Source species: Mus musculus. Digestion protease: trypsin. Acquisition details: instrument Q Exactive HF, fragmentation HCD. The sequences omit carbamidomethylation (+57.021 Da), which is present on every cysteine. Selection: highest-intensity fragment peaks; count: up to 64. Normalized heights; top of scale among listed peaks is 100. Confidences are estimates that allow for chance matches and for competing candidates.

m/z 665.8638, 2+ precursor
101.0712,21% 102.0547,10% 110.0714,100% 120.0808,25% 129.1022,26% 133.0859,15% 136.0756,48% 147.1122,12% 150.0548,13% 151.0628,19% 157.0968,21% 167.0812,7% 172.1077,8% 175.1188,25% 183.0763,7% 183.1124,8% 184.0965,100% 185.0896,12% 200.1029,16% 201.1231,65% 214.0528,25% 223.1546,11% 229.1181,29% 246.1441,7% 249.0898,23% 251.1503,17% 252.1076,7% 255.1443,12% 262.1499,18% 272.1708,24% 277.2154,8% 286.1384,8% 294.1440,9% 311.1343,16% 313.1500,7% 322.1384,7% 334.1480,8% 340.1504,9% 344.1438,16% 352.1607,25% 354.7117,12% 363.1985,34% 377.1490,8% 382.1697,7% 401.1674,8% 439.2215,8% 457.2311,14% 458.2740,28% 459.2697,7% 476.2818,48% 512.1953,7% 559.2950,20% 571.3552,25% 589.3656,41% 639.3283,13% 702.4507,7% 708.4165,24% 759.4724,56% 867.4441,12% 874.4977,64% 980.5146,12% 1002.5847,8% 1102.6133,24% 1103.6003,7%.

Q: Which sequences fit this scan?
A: VEK(succ)DGLILTSR [99%]

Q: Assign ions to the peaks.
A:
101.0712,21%[?] 102.0547,10%[imm. E] 110.0714,100%[?] 120.0808,25%[?] 129.1022,26%[?] 133.0859,15%[?] 136.0756,48%[?] 147.1122,12%[?] 150.0548,13%[?] 151.0628,19%[?] 157.0968,21%[?] 167.0812,7%[?] 172.1077,8%[?] 175.1188,25%[y1] 183.0763,7%[?] 183.1124,8%[?] 184.0965,100%[?] 185.0896,12%[?] 200.1029,16%[?] 201.1231,65%[a2] 214.0528,25%[?] 223.1546,11%[?] 229.1181,29%[b2] 246.1441,7%[?] 249.0898,23%[?] 251.1503,17%[?] 252.1076,7%[?] 255.1443,12%[?] 262.1499,18%[y2] 272.1708,24%[?] 277.2154,8%[?] 286.1384,8%[internal DGL] 294.1440,9%[?] 311.1343,16%[?] 313.1500,7%[?] 322.1384,7%[?] 334.1480,8%[?] 340.1504,9%[?] 344.1438,16%[?] 352.1607,25%[?] 354.7117,12%[?] 363.1985,34%[y3] 377.1490,8%[?] 382.1697,7%[?] 401.1674,8%[internal K(succ)DG] 439.2215,8%[b3-H2O] 457.2311,14%[b3] 458.2740,28%[y4-H2O] 459.2697,7%[?] 476.2818,48%[y4] 512.1953,7%[?] 559.2950,20%[?] 571.3552,25%[y5-H2O] 589.3656,41%[y5] 639.3283,13%[?] 702.4507,7%[y6] 708.4165,24%[?] 759.4724,56%[y7] 867.4441,12%[?] 874.4977,64%[y8] 980.5146,12%[?] 1002.5847,8%[?] 1102.6133,24%[y9] 1103.6003,7%[?].

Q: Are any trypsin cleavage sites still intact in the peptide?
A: The peptide contains none.

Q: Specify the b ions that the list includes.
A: b2 and b3.

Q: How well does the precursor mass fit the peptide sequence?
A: We calculate m/z 665.8643, so the error is -0.7 ppm.